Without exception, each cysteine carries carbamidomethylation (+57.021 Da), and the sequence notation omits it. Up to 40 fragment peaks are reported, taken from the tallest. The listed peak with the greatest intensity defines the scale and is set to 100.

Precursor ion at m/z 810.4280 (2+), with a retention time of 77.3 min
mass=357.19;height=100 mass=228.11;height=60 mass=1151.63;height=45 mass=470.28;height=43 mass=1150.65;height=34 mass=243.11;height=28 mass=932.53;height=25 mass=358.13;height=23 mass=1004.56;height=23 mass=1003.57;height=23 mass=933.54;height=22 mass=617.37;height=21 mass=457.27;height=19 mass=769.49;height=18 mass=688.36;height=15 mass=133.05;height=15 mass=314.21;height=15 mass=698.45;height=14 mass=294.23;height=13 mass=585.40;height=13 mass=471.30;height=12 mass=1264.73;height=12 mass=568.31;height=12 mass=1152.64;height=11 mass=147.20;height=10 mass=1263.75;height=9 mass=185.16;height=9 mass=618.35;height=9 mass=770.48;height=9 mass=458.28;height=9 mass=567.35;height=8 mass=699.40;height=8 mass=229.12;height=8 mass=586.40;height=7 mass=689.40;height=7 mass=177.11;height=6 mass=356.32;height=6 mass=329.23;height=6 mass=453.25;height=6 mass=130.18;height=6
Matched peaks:
y1 +K 147.20
y2 +F 294.23
y3 +Y 457.27
y4 +Q 585.40
y5 +L 698.45
y6 +A 769.49
y7 +Y 932.53
y8 +A 1003.57
y9 +F 1150.65
y10 +I 1263.75
b2 +[Carbamyl]-AL 228.11
b3 +E 357.19
b4 +I 470.28
b5 +F 617.37
b6 +A 688.36
y1-17 130.18
y4-18 567.35
y4-17 568.31
b4-17 453.25
a3 329.23
b3 iso1 358.13
b4 iso1 471.30
b5 iso1 618.35
b6 iso1 689.40
y6 iso1 770.48
What it could be: {"[Carbamyl]-ALEIFAYALQYFK": "90%"}
Elemental formula: C80H114N16O20 | Monoisotopic mass: 1618.8395 Da | Precursor mass error: +1.2 ppm | Share of listed intensity explained: 70% | Bond coverage: 11 of 12 | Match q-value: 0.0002 | Protein match: Heat shock 70 kDa protein 12A (Hspa12a, Q8K0U4) | Location: 165-177

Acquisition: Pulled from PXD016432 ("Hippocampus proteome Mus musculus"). The material is from Mus musculus. Peptides were produced with trypsin as the protease. The fragmentation method was HCD, and the measurements were made on Orbitrap Fusion ETD. Fragments were measured at unit resolution, so match them within 0.5 m/z.